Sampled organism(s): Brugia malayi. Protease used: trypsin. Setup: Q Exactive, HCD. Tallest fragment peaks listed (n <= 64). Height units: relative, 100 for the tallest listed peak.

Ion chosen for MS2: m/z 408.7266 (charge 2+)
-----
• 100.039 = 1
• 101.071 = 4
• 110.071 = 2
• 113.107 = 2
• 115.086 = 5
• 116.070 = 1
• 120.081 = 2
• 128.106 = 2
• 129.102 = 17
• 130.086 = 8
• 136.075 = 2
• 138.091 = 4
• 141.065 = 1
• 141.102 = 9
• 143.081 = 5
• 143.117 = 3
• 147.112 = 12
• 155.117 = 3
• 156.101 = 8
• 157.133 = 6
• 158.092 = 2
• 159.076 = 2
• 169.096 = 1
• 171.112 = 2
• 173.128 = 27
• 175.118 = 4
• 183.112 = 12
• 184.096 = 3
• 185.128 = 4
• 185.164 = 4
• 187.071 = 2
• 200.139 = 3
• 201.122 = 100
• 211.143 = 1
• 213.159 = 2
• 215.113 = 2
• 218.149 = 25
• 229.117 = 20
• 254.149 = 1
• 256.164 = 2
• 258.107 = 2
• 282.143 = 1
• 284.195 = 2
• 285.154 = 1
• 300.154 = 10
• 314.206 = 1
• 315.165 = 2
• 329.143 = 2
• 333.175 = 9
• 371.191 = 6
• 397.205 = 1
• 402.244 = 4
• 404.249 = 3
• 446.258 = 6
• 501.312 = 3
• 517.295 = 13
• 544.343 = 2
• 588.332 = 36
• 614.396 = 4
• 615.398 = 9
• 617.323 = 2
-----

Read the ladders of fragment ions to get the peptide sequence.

Precursor: m/z 408.7266; charge: 2+; neutral mass: 815.439 Da.

With water plus a proton (19.018) as the starting point, the y ladder from the C-terminus reads:
y1 147.112: +128.094 = K
y2 218.149: +71.037 = A
y3 333.175: +115.026 = D
y4 446.258: +113.083 = L/I
y5 517.295: +71.037 = A
y6 588.332: +71.037 = A
Intact peptide (MH+) less the final y ion: 228.11 = perhaps D + L/I, or E + V (order unknown)

Reading from the N-terminal end, the b series starts at a proton (1.007):
b2 229.117: +228.110 = perhaps D + L/I, or E + V, or M + P (order unknown)
b3 300.154: +71.037 = A
b4 371.191: +71.037 = A

Partial sequence: [228.110 Da]AALDAK. Leu and Ile weigh the same, so both are written L.

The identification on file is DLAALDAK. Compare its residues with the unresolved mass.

228.110 Da is DL, whose residues add up to 228.111.
Calculated mass 815.439 Da; observed 815.439 Da.

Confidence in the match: very strong
Assignments: 115.086 is internal AA-28 | 129.102 is y1-18 | 130.086 is y1-17 | 143.081 is internal AA | 147.112 is y1 | 157.133 is internal LA-28 | 159.076 is internal DA-28 | 185.128 is internal LA | 187.071 is internal DA | 200.139 is y2-18 | 201.122 is a2 | 218.149 is y2 | 229.117 is b2 | 256.164 is internal LAA | 282.143 is b3-18 | 300.154 is b3 | 315.165 is y3-18 | 333.175 is y3 | 371.191 is b4 | 446.258 is y4 | 517.295 is y5 | 588.332 is y6